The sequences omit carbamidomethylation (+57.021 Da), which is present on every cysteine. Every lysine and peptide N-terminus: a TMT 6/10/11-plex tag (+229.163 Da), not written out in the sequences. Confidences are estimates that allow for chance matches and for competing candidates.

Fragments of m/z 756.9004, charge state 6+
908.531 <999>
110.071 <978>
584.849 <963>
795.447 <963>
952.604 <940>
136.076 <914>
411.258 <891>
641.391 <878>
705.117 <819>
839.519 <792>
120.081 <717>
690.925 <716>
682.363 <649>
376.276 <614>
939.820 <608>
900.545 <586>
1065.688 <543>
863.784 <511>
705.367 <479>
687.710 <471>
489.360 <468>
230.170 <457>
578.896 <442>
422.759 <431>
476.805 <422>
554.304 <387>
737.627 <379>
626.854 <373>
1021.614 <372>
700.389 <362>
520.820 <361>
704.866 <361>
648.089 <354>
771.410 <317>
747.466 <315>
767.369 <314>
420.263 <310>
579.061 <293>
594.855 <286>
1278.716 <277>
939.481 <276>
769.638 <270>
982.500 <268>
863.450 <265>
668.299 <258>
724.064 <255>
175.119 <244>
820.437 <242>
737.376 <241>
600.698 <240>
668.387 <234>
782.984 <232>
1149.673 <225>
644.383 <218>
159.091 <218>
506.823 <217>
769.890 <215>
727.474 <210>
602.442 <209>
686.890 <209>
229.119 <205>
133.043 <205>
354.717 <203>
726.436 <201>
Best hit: KPCPVQIVLAHEDDHNFELDEEALEQILLQEHIR [high, 98%]
Modified residues: only the fixed ones; Formula: C195[13C]8H321N51[15N]2O62S; Mass error: +1.4 ppm; Bonds covered: 21 of 33; Stretches of unproven order: K1-C3, P4-V5, H11-D14, H15-N16, L19-D20, E22-L24, E31-I33
Peak identities:
908.531 <999> (y(7))
110.071 <978> (Imm-H)
584.849 <963> (b(6)^2)
795.447 <963> (y(6))
952.604 <940> (?)
136.076 <914> (?)
411.258 <891> (?)
641.391 <878> (b(7)^2)
705.117 <819> (?)
839.519 <792> (?)
120.081 <717> (Imm-F)
690.925 <716> (b(8)^2)
682.363 <649> (y(5))
376.276 <614> (?)
939.820 <608> (b(20)^3+i)
900.545 <586> (?)
1065.688 <543> (?)
863.784 <511> (b(18)^3+i)
705.367 <479> (?)
687.710 <471> (b(14)^3)
489.360 <468> (?)
230.170 <457> (cleaved tag)
578.896 <442> (?)
422.759 <431> (b(3)^2)
476.805 <422> (?)
554.304 <387> (y(4))
737.627 <379> (?)
626.854 <373> (?)
1021.614 <372> (y(8))
700.389 <362> (?)
520.820 <361> (b(5)^2)
704.866 <361> (?)
648.089 <354> (?)
771.410 <317> (b(16)^3)
747.466 <315> (b(9)^2)
767.369 <314> (?)
420.263 <310> (?)
579.061 <293> (?)
594.855 <286> (?)
1278.716 <277> (y(10))
939.481 <276> (b(20)^3)
769.638 <270> (?)
982.500 <268> (b(21)^3)
863.450 <265> (b(18)^3)
668.299 <258> (?)
724.064 <255> (?)
175.119 <244> (y(1))
820.437 <242> (b(17)^3)
737.376 <241> (?)
600.698 <240> (?)
668.387 <234> (?)
782.984 <232> (b(10)^2)
1149.673 <225> (y(9))
644.383 <218> (?)
159.091 <218> (?)
506.823 <217> (?)
769.890 <215> (?)
727.474 <210> (?)
602.442 <209> (?)
686.890 <209> (?)
229.119 <205> (internal LD)
133.043 <205> (Imm-C(cam))
354.717 <203> (?)
726.436 <201> (?)

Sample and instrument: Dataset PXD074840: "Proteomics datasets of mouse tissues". The specimen is from Mus musculus. Sample details: strain: C57BL/6N; sex: male and female mixed in TMT set. Enzyme used for proteolysis: trypsin. Fragmentation by HCD; spectra measured on Orbitrap Exploris 240.